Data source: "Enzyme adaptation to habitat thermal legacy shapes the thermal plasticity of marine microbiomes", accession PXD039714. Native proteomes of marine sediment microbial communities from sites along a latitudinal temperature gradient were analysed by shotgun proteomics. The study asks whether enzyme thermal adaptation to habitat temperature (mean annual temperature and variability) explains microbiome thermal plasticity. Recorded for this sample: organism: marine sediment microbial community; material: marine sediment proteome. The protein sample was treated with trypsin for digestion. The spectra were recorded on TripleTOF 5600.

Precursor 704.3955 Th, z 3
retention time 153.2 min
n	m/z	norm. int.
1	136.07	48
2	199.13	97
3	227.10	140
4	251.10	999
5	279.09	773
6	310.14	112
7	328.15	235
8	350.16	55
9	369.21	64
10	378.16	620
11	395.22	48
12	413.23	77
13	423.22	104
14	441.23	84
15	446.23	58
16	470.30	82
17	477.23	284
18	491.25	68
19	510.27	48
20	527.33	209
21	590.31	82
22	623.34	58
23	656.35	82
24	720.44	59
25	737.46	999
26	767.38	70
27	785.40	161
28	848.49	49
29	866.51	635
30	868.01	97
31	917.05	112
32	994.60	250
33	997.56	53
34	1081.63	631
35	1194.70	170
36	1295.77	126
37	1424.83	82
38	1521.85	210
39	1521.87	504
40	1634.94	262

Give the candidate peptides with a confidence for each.
DYVVLPETISKEPLGPVVR, firm

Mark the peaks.
Imm-Y (136.07), int(PE) (227.10), a2 (251.10), b2 (279.09), int(PET-H2O) (310.14), int(PET) (328.15), a3 (350.16), b3 (378.16), int(LPET) (441.23), y4 (470.30), b4 (477.23), y5 (527.33), b5 (590.31), b11(2+) (623.34), y7-NH3 (720.44), y7 (737.46), y8-H2O (848.49), y8 (866.51), y17(2+) (917.05), y9 (994.60), y10 (1081.63), y11 (1194.70), y12 (1295.77), y13 (1424.83), y14 (1521.87), y15 (1634.94)

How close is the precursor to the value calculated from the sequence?
The error is -1.3 ppm, given a calculated m/z of 704.3964.

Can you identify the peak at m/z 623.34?
At m/z 623.34 the ion is b11(2+), which denotes the first 11 residues (DYVVLPETISK), charge 2+.